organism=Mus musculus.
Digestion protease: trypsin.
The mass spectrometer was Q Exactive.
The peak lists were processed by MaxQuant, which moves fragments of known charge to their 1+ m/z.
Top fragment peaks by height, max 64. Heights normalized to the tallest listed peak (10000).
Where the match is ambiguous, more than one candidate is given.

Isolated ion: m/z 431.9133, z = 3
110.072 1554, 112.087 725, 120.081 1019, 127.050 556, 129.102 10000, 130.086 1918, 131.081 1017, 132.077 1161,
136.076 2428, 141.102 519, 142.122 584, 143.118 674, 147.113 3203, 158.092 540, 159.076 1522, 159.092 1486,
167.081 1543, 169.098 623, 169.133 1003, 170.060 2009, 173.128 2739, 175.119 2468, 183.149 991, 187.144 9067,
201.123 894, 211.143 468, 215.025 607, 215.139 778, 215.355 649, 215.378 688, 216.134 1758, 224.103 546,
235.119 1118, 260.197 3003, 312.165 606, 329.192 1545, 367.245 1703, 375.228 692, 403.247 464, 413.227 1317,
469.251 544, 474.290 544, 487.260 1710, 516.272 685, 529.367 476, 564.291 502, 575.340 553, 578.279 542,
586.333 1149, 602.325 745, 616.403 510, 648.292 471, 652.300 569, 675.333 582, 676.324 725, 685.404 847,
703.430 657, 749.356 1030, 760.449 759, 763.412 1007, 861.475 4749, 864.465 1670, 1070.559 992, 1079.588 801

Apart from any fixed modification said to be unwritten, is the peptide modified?
Negative.

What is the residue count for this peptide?
12 residues.

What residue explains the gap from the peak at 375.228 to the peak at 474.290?
Observed 99.062, residue mass 99.068, matched to valine (V).

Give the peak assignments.
147.113 [y1 +K]; 260.197 [y2 +L]; 375.228 [y3 +D]; 474.290 [y4 +V]; 575.340 [y5 +T]; 763.412 [y7 +ST]; 864.465 [y8 +T]; 1079.588 [y10 +SK]; 215.139 [b2 +TI]; 129.102 [y1-18]; 130.086 [y1-17]; 187.144 [a2]

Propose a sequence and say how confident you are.
TISKTSTTVDLK (99%)